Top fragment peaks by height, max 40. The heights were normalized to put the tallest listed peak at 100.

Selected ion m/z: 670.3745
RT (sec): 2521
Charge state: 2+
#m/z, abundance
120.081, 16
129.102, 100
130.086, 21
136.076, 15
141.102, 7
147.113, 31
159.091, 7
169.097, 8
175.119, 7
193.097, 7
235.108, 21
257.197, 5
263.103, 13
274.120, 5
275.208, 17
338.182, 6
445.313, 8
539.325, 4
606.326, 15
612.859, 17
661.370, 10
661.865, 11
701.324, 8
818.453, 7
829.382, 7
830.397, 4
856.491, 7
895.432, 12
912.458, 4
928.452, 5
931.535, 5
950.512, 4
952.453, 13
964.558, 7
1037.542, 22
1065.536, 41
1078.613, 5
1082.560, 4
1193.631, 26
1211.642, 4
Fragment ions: 147.113 y1, 275.208 y2, 445.313 y4, 964.558 y8, 539.325 y9²⁺, 612.859 y10²⁺, 263.103 b2, 895.432 b7, 952.453 b8, 1065.536 b9, 1193.631 b10, 129.102 y1-H2O, 130.086 y1-NH3, 257.197 y2-H2O, 235.108 a2, 1037.542 a9, 661.370 precursor-H2O²⁺, 661.865 precursor-NH3²⁺, 120.081 imm(F)
Peptide call: DFISRFEGLKK
Conf.: 99%
Modifications: none | Chemical formula: C62H98N16O17 | Error: +3.6 ppm | Explained intensity: 73% | Cleavages seen: 7 of 10 | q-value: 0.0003 | Stretches of unproven order: S4-E7

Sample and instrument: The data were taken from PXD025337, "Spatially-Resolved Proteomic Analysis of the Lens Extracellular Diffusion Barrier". Sample species: Bos taurus. The sample: material: lens cortex (laser capture microdissected). enzyme=trypsin. MS/MS on Q Exactive Plus, fragmentation by HCD.